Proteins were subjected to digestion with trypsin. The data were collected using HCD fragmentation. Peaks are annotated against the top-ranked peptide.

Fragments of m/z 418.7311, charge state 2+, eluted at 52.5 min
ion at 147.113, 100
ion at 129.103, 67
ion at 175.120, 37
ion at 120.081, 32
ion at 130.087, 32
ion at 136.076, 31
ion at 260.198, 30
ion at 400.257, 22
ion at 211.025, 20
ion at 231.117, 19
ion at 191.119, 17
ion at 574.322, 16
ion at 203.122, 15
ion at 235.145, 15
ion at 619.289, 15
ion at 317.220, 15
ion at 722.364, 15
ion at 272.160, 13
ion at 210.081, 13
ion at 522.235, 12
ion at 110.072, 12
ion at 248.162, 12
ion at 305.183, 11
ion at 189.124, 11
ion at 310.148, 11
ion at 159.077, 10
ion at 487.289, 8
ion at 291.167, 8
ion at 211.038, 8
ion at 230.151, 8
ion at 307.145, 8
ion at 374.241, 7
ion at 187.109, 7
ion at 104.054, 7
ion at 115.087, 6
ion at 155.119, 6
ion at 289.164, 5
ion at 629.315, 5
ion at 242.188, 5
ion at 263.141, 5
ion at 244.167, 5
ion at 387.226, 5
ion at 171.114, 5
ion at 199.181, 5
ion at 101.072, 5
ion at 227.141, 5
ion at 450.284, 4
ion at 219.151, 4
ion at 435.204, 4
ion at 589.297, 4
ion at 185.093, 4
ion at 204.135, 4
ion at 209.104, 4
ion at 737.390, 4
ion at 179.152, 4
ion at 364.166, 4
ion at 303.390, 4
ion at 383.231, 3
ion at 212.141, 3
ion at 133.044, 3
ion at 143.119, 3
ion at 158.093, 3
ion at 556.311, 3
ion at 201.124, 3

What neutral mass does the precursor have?
Subtract 1.00728 from the m/z and multiply the result by 2: 835.448 Da.

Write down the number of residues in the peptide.
Length: 8 residues.

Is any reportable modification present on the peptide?
Modifications to report: none.

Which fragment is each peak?
147.113 = y1 +K, 204.135 = y2 +G, 291.167 = y3 +S, 487.289 = y5 +PV, 574.322 = y6 +S, 737.390 = y7 +Y, 263.141 = b2 +VY, 129.103 = y1-H2O, 130.087 = y1-NH3, 187.109 = y2-NH3, 556.311 = y6-H2O, 235.145 = a2, 136.076 = immonium Y

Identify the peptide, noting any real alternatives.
{"VYSPVSGK": "very high"}

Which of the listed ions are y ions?
y1, y2, y3, y5, y6 and y7.

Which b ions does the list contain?
b2.

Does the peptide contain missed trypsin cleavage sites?
There are none.

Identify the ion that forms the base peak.
m/z 147.113 is due to y1, that is, the last residue (K), charge 1+.